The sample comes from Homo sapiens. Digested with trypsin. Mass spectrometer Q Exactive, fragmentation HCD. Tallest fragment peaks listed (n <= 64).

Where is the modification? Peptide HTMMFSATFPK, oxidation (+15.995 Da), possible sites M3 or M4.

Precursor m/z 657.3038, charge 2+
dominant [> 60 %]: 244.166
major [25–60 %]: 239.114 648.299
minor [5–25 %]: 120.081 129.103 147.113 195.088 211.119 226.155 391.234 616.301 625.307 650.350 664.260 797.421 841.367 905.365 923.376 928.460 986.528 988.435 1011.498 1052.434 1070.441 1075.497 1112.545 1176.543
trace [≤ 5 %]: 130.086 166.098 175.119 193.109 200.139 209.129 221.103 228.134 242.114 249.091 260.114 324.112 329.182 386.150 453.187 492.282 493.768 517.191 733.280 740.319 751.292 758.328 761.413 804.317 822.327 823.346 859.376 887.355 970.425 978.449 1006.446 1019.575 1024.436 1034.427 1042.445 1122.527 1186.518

The modified site is M3, giving HTM[+15.9949]MFSATFPK. The assignment to M3 agrees with b3 at 386.150 and y8 at 928.460, while the assignment to M4 does not.

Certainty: confident, 99%
Peak annotations:
120.081,immonium F
129.103,y1-H2O
130.086,y1-NH3
147.113,y1
211.119,a2
221.103,b2-H2O
226.155,y2-H2O
239.114,b2
244.166,y2
249.091,int TM[+15.9949]
386.150,b3
391.234,y3
453.187,b8-H2O^2+
492.282,y4
517.191,b4
625.307,prec-CH4SO^2+
648.299,prec-H2O^2+
650.350,y6
664.260,b5
733.280,b6-H2O
751.292,b6
758.328,b7-CH4SO
797.421,y7
804.317,b7-H2O
822.327,b7
859.376,b8-CH4SO
905.365,b8-H2O
923.376,b8
928.460,y8
1006.446,b9-CH4SO
1011.498,y9-CH4SO
1042.445,a9
1052.434,b9-H2O
1070.441,b9
1075.497,y9
1112.545,y10-CH4SO
1176.543,y10